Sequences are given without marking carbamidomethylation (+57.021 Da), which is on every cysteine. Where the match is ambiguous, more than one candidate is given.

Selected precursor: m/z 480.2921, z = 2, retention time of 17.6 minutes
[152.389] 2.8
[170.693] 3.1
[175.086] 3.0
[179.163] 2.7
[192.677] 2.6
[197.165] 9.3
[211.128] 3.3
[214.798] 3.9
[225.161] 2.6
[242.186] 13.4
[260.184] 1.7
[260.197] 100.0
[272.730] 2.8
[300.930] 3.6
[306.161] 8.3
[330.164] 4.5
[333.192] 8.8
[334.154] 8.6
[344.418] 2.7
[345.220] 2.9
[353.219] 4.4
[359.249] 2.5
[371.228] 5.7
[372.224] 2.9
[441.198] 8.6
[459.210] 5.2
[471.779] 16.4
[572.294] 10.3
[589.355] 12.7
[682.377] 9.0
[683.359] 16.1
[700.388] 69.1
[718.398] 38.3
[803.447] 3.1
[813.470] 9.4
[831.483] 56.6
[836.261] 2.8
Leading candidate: KLEK[hydroxyisobutyryl]DLK
Confidence: probable
Modified residues: hydroxyisobutyrylation on K4
Calculated monoisotopic mass: 958.5699 Da
Error: -0.3 ppm
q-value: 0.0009
Ion assignments:
  225.161 b2-NH3
  242.186 b2
  260.197 y2
  330.164 internal-K[hydroxyisobutyryl]D
  353.219 b3-H2O
  371.228 b3
  441.198 internal-EK[hydroxyisobutyryl]D-H2O
  459.210 internal-EK[hydroxyisobutyryl]D
  471.779 parent-NH3++
  572.294 internal-LEK[hydroxyisobutyryl]D
  589.355 y4
  682.377 b5-H2O
  683.359 b5-NH3
  700.388 b5
  718.398 y5
  813.470 b6
  831.483 y6

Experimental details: The sample: organism: Botrytis cinerea; strain: B05.10; material: mycelium; genotype: wild type; medium: YEPD; extract: anti-lactyllysine enriched tryptic peptides. The digesting enzyme was trypsin. These are HCD spectra acquired on Q Exactive HF.